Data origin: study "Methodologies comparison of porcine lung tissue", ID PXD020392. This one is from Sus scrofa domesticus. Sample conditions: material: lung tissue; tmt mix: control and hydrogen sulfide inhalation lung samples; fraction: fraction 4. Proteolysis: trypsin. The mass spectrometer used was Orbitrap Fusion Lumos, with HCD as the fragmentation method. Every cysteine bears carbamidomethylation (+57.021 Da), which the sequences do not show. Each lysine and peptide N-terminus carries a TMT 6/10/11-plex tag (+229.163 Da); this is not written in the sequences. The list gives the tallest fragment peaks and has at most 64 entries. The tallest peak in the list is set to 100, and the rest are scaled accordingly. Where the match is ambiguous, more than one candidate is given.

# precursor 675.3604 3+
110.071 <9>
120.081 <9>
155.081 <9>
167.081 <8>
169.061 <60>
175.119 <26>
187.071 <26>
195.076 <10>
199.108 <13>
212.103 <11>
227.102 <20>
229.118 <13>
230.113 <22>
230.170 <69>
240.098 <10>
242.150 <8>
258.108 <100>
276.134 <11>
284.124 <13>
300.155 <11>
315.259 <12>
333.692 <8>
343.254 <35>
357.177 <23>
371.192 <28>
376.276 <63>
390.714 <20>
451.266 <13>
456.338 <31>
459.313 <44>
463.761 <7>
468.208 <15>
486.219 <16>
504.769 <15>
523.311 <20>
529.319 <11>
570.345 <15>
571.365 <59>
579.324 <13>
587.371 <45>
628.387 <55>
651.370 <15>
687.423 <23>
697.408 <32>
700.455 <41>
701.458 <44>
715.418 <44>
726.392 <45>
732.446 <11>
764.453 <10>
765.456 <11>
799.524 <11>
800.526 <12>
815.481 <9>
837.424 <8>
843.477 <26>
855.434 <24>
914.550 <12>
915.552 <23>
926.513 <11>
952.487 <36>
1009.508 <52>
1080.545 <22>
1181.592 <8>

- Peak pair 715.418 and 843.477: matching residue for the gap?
  The distance between the peaks is 128.059, which fits the residue mass of glutamine (Q), 128.059.

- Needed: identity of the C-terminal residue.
  That is arginine (R).

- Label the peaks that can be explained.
  175.119: y_1, 451.266: y_3, 579.324: y_4, 726.392: y_5, 855.434: y_6, 952.487: y_7, 1009.508: y_8, 1080.545: y_9, 1181.592: y_10, 343.254: b_1, 456.338: b_2, 571.365: b_3, 628.387: b_4, 715.418: b_5, 843.477: b_6, 837.424: y_6-H2O, 697.408: b_5-H2O, 926.513: b_7-H2O, 315.259: a_1, 687.423: a_5, 815.481: a_6, 212.103: internal-TAG-H2O, 230.113: internal-TAG, 284.124: internal-GPE, 120.081: imm. F, 230.170: whole tag

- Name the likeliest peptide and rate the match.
  LIDGSQTAGPEFQYIR (near certain, 99%)

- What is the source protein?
  Collagen alpha-3(VI) chain (COL6A3, A0A8D0XST9), residues 1236 to 1251 (not unique: other genes encoding it, 97).

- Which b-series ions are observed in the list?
  b1, b2, b3, b4, b5 and b6.

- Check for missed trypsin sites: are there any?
  No, none.

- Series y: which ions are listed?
  y1, y3, y4, y5, y6, y7, y8, y9 and y10.